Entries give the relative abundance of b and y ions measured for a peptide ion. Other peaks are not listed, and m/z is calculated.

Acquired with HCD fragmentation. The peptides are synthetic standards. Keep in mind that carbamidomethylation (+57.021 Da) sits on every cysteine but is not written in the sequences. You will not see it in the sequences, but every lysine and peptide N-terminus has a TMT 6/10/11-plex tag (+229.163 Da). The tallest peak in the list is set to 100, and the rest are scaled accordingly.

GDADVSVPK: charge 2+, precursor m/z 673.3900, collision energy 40
287.1917 ... 7 "b1",
376.2757 ... 16 "y1",
402.2186 ... 34 "b2",
473.2557 ... 7 "b3",
473.3285 ... 100 "y2",
572.3969 ... 5 "y3",
588.2827 ... 66 "b4",
659.4290 ... 4 "y4",
687.3511 ... 15 "b5",
758.4974 ... 4 "y5",
774.3831 ... 29 "b6",
873.4515 ... 8 "b7",
944.5614 ... 1 "y7"

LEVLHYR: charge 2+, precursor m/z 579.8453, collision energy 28
175.1190 ... 100 "y1",
338.1823 ... 10 "y2",
343.2543 ... 23 "b1",
411.2578 ... 37 "b5++",
472.2969 ... 36 "b2",
475.2412 ... 8 "y3",
492.7894 ... 19 "b6++",
588.3253 ... 10 "y4",
684.4493 ... 45 "b4",
687.3937 ... 30 "y5",
816.4363 ... 30 "y6",
821.5082 ... 42 "b5",
984.5716 ... 27 "b6"

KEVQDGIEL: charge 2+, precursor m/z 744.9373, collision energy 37
132.1019 ... 3 "y1",
261.1445 ... 1 "y2",
472.3025 ... 14 "b4++",
529.8160 ... 96 "b5++",
558.3267 ... 100 "b6++",
587.4281 ... 4 "b1",
614.8687 ... 28 "b7++",
679.3900 ... 29 "b8++",
716.4707 ... 6 "b2",
815.5391 ... 4 "b3",
943.5977 ... 3 "b4",
1058.6246 ... 5 "b5",
1115.6461 ... 8 "b6",
1228.7301 ... 2 "b7"